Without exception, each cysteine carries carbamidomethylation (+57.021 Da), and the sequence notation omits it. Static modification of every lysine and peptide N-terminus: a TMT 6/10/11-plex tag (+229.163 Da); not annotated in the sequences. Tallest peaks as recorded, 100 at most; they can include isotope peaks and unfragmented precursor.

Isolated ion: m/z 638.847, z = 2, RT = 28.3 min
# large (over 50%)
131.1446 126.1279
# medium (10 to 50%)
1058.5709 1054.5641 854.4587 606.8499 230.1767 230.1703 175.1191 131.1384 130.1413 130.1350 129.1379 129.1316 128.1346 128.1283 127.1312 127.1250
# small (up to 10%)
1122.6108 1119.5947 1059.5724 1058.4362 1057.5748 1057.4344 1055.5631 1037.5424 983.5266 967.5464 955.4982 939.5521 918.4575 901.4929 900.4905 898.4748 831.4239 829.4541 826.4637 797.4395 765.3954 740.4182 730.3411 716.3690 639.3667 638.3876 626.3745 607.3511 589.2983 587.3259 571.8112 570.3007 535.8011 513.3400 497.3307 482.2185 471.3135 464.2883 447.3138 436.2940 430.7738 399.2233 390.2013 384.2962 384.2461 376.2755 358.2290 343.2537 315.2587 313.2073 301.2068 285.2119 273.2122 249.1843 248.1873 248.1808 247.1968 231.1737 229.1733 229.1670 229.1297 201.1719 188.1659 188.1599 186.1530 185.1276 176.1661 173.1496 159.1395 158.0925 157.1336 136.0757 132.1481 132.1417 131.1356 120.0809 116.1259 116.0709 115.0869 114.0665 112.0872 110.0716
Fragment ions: y1 = 175.1191 | y6 = 587.3259 | y7 = 716.3690 | y8 = 829.4541 | y9 = 900.4905 | b7 = 918.4575 | y1-NH3 = 158.0925 | y2-NH3 = 229.1297 | y6-NH3 = 570.3007 | b2-CH4SO = 384.2461 | b3-CH4SO = 497.3307 | b4-CH4SO = 626.3745 | b5-CH4SO = 740.4182 | b6-CH4SO = 797.4395 | b7-CH4SO = 854.4587 | b8-CH4SO = 967.5464 | precursor-CH4SO++ = 606.8499 | Imm-R-NH3 = 112.0872 | intact tag = 230.1703 | reporter = 126.1279 | reporter = 127.1250 | reporter = 127.1312 | reporter = 128.1283 | reporter = 128.1346 | reporter = 129.1316 | reporter = 129.1379 | reporter = 130.1350 | reporter = 130.1413 | reporter = 131.1356 | reporter = 131.1384 | reporter = 131.1446 | reporter iso1 = 132.1417 | reporter iso1 = 132.1481 | intact tag iso1 = 231.1737 | precursor-CH4SO++ iso1 = 607.3511 | y9 iso1 = 901.4929
Top hit: M(ox)ALENGGLAR
ID confidence: near certain, 99%
Matched intensity: 72%; Bond coverage: 6 of 9; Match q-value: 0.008; Order taken from the database: N5-G7, L8-A9

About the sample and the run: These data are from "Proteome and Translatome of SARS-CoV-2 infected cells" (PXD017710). Origin (species): Homo sapiens. The sample: run type: fraction series; material: cells; fraction: 4. Cleavage enzyme: trypsin. The mass spectrometer used was Q Exactive HF, with HCD as the fragmentation method.